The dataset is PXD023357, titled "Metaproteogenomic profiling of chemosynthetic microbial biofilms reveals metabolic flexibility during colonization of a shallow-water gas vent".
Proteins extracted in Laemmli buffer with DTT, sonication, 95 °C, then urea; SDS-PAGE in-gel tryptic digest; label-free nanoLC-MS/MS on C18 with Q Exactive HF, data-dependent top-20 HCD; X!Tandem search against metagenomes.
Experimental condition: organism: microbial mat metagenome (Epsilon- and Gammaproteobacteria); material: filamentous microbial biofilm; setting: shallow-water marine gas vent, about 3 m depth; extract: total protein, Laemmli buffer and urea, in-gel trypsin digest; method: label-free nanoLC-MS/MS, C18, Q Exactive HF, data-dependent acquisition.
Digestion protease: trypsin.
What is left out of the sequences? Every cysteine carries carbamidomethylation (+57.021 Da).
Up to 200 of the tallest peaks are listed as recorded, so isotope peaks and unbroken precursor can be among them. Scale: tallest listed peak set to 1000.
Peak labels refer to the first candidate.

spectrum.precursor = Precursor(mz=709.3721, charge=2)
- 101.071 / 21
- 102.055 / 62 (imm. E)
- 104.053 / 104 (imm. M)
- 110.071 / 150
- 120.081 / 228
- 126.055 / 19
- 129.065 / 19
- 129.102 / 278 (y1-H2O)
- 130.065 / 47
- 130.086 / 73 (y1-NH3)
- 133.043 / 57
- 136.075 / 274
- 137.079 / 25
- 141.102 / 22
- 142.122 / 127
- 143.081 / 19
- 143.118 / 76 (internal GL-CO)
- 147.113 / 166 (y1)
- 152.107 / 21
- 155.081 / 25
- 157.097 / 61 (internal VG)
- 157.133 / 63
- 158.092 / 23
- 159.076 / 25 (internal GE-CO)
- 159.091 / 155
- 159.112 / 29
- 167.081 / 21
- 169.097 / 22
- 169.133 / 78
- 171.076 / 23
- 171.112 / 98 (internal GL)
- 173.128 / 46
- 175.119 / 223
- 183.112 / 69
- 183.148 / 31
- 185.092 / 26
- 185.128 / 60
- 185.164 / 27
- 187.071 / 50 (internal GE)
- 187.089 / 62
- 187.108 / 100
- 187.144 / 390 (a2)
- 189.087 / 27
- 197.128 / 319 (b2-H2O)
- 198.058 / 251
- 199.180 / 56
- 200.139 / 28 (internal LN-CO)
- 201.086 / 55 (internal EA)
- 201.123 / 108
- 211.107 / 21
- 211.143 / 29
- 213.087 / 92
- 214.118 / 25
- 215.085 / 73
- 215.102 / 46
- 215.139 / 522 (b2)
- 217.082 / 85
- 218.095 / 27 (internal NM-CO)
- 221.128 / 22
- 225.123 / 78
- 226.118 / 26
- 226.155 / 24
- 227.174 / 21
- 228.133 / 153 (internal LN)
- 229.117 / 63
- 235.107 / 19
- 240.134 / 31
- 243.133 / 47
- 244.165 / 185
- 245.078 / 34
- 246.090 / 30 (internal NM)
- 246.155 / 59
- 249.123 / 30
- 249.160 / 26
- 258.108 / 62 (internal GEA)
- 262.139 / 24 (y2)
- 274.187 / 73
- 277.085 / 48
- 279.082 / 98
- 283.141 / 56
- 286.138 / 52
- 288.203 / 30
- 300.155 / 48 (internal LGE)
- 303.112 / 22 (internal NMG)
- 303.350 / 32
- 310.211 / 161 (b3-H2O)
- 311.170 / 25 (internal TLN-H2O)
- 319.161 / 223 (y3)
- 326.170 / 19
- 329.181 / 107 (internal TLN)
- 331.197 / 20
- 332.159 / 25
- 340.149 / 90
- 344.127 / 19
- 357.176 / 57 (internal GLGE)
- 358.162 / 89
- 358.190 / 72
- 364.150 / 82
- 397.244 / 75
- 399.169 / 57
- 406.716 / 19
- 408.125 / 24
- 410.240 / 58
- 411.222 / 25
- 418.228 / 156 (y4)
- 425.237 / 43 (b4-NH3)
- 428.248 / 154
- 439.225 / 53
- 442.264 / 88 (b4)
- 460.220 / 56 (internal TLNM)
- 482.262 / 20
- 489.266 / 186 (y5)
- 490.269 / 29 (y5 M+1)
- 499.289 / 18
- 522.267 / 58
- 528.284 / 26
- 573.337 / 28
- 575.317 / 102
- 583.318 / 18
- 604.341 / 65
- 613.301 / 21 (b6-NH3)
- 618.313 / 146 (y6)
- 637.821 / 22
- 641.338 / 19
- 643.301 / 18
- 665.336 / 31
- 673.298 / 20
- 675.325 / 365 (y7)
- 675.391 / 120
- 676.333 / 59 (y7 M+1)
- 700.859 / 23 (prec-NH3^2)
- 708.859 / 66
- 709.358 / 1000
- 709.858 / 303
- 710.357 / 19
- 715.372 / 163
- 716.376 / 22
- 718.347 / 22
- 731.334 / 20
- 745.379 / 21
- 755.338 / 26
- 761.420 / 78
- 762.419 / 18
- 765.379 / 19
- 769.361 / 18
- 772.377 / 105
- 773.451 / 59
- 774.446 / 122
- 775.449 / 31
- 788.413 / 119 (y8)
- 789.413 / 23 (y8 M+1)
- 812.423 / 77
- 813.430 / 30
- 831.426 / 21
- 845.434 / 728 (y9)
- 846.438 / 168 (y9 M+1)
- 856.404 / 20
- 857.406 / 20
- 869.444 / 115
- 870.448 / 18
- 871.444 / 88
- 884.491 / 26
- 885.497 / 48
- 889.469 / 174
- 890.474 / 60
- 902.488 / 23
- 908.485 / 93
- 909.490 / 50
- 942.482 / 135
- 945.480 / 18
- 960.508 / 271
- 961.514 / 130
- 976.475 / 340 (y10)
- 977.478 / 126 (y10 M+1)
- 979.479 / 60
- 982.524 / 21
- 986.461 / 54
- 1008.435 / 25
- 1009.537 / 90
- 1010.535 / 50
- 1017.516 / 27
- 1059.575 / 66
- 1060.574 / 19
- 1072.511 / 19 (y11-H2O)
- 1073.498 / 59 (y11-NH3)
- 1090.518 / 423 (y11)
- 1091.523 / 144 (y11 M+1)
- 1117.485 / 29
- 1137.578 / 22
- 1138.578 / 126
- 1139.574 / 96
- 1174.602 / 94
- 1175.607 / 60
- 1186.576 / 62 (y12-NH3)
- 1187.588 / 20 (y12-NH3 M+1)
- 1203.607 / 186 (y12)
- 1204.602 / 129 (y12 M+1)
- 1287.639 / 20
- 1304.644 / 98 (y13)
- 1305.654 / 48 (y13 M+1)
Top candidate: ITLNMGLGEAVGDK
Assignment confidence: high
Other candidates: none
Modifications: none
Molecular formula: C60H104N16O21S
Backbone bonds with an ion: 13 of 13
Residues whose order the peaks leave open: none